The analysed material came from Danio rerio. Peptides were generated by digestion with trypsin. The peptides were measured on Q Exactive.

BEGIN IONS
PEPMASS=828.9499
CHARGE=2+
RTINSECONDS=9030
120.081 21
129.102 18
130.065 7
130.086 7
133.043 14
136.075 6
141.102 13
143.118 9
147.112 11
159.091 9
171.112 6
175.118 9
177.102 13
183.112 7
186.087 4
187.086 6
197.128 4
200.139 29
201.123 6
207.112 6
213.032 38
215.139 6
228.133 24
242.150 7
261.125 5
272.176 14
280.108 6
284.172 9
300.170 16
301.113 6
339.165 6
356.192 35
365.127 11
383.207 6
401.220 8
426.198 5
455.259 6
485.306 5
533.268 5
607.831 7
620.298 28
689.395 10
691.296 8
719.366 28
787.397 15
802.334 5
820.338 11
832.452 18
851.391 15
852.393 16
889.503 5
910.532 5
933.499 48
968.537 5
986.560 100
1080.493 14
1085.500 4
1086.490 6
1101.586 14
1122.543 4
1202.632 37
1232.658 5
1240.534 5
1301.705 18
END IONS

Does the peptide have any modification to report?
No.

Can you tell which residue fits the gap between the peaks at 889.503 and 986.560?
For a gap of 97.057, the match is proline (P), with residue mass 97.053.

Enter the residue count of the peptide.
15 residues.

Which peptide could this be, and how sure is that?
- NLQVTDPTVSTLNVR [confident, 99%]

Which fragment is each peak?
175.12  y1
200.14  a2
228.13  b2
339.17  b3-NH3
356.19  b3
455.26  b4
689.40  y6
889.50  y8
986.56  y9
1101.59  y10
1202.63  y11
1301.71  y12

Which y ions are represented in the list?
y1, y6, y8, y9, y10, y11 and y12.

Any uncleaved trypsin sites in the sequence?
Missed sites: 0.